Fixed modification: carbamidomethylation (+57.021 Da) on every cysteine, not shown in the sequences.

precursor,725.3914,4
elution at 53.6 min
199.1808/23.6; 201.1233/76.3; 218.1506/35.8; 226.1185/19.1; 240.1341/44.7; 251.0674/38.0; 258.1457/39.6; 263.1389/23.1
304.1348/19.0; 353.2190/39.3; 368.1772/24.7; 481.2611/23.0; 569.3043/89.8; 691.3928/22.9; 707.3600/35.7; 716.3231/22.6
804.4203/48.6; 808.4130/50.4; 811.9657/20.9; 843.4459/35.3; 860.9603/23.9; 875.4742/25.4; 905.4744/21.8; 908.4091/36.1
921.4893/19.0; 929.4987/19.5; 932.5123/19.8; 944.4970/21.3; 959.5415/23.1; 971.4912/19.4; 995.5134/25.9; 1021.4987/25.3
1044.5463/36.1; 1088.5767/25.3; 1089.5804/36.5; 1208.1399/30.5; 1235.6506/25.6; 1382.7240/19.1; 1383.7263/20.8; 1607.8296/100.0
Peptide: AVSIIGNGVVMHIPQFFEELKELEAK
ID confidence: 90%
Modifications: none; Backbone bonds with an ion: 12 of 25; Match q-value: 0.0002; Precursor neutral mass: 2897.536 Da; Order not fixed by the main ion series: A1-S3, G6-V9, V10-M11, P14-Q15, E19-E24, A25-K26
Assigned peaks: 201.1233 is y(2)-NH3 | 218.1506 is y(2) | 226.1185 is internal PQ | 240.1341 is b(3)-H2O | 258.1457 is b(3) | 353.2190 is b(4)-H2O | 368.1772 is internal VMH | 481.2611 is internal VMHI | 804.4203 is y(13) 2+ | 843.4459 is y(22) 3+ | 860.9603 is y(14) 2+ | 929.4987 is y(15) 2+ | 959.5415 is y(8) | 1044.5463 is y(17) 2+ | 1088.5767 is y(9) | 1208.1399 is y(21) 2+ | 1235.6506 is y(10) | 1382.7240 is y(11) | 1383.7263 is y(11) isotope | 1607.8296 is y(13)

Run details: Sample species: Pocillopora acuta. The study asks which coral proteins change at the onset of metamorphosis, from swimming planula to the metamorphosis-committed settler (stage 4). Pools of larvae from distinct brooding Pocillopora acuta parent colonies were sampled at both stages to consider maternal carry-over effects. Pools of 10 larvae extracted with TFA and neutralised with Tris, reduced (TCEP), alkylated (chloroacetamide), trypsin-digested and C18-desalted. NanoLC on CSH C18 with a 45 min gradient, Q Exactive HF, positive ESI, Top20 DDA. Proteins were proteolysed with trypsin. Acquisition details: instrument Q Exactive HF, fragmentation HCD.